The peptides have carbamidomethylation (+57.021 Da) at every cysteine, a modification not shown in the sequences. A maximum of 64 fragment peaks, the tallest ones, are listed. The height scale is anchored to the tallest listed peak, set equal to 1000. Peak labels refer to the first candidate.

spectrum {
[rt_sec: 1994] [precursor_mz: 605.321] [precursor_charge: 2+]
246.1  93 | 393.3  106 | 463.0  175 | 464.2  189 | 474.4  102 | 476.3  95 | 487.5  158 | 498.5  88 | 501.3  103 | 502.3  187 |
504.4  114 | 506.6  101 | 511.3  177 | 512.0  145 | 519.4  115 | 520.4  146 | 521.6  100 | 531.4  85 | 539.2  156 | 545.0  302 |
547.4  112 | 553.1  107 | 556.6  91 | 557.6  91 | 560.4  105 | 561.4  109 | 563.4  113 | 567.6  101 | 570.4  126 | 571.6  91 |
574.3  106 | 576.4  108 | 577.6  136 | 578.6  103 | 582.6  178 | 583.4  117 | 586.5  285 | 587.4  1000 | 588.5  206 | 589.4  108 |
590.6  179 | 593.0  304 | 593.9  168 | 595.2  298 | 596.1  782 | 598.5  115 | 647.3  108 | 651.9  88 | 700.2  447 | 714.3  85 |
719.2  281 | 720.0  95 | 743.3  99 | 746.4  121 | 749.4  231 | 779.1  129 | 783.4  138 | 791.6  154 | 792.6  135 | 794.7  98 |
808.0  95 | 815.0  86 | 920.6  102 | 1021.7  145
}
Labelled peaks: 246.1 = y2; 393.3 = y3; 464.2 = y4; 563.4 = y5; 791.6 = y7; 920.6 = y8; 1021.7 = y9; 647.3 = b6; 746.4 = b7; 596.1 = precursor-H2O++
Sequences that fit:
* STTEEVVAFVK (confidence 99%)
Backbone bonds with an ion: 7 of 10
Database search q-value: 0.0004
Termini: one end was not made by the enzyme

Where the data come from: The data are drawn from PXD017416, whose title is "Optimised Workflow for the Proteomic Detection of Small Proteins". Taxon: Bacillus subtilis subsp. subtilis str. 168. Sample conditions: strain: 168 trp+; material: cells (intracellular proteins); extract: Lys-C digest; method: LTQ Orbitrap Elite, CID. Fragmentation was done with CID. The fragment scans are low resolution (about ±0.5 m/z).